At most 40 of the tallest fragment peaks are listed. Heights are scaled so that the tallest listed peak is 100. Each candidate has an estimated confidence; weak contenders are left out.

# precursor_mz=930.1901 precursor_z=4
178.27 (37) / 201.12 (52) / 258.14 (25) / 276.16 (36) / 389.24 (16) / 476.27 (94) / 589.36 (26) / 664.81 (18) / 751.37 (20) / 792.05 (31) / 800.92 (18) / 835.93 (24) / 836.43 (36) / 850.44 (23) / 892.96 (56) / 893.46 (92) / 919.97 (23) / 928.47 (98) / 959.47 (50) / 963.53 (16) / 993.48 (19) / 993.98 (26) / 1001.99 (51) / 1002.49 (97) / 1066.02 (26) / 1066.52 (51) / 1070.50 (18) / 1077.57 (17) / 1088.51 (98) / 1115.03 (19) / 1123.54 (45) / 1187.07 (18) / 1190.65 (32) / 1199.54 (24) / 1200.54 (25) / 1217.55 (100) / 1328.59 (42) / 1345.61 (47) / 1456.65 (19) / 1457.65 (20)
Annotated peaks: y2 +EK (276.16), y3 +I (389.24), y4 +S (476.27), y5 +I (589.36), y9 (959.47), y10 +E (1088.51), y11 +E (1217.55), y12 +Q (1345.61), b7 (751.37), b8 +V (850.44), b9 +I (963.53), b10 +N (1077.57), b11 +I (1190.65), b16^2+ (835.93), b17^2+ +N (892.96), b18^2+ +A (928.47), b19^2+ +M[Oxidation] (1001.99), b20^2+ +Q (1066.02), b22^2+ +NQ (1187.07), y2-18 (258.14), y10-18 (1070.50), y11-18 (1199.54), y12-17 (1328.59), y13-17 (1456.65), b18-17^2+ (919.97), b19-17^2+ (993.48), a2 (201.12), b16^2+ 13C (836.43), b17^2+ 13C (893.46), b19-17^2+ 13C (993.98), b19^2+ 13C (1002.49), b20^2+ 13C (1066.52), y11-18 13C (1200.54), y13-17 13C (1457.65)
Peptide: DISIANHVINIHTGNANAM[Oxidation]QNQQEEN[Ammonia-loss]GSEISIEK
Est. probability: 0.70
Not ruled out: other (0.30)
Measured neutral mass: 3716.731 Da

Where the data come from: The sample was taken from Saccharomyces cerevisiae. Experimental condition: run type: fraction series; material: purified MCM2-7 double hexamer-Sld3/Sld7 protein complex; treatment: BS3 crosslinking; dose: 5 mM BS3; extract: tryptic peptides, size exclusion enriched crosslinked peptides; fraction: SEC fraction 7. Peptides were produced with trypsin as the protease. For these measurements the instrument was Orbitrap Fusion Lumos.